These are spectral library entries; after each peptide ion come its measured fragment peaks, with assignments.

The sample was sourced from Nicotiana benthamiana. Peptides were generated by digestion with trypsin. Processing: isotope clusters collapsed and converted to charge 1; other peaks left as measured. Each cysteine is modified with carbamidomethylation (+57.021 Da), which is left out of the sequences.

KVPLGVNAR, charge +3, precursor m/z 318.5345
101.107 3 a1+
110.071 3
120.081 100
129.102 26
130.086 9
136.076 4
141.091 3
142.123 4
147.113 30
158.092 8 y1-NH3+
159.091 4
163.577 4
171.149 9
175.086 18
175.119 34 y1+
181.122 4
181.134 9
183.102 4
183.149 8
186.088 3
187.144 10
197.128 3
203.118 3
205.660 5
210.160 4 b2-H2O+
211.144 6 b2-NH3+
215.139 8
221.128 48
228.171 6 b2+
233.165 4
236.619 4
240.134 5
243.134 3
246.156 12 y2+
249.123 11
258.145 13
268.165 16 internal PLG
276.155 23
286.152 4
303.177 37
306.160 10
308.197 4 b3-NH3+
322.187 15
325.223 16 b3+
343.172 11 y3-NH3+
351.239 23
360.199 83 y3+
367.234 6 internal VPLG
371.167 11
375.227 4
389.239 30
423.223 16
435.271 4
437.215 10
459.267 7 y4+
467.333 13 a5+
478.302 7 b5-NH3+
489.256 65
495.328 25 b5+
516.289 32 y5+
522.292 7
524.271 50
536.312 19
840.469 8
Confidence in the match: confident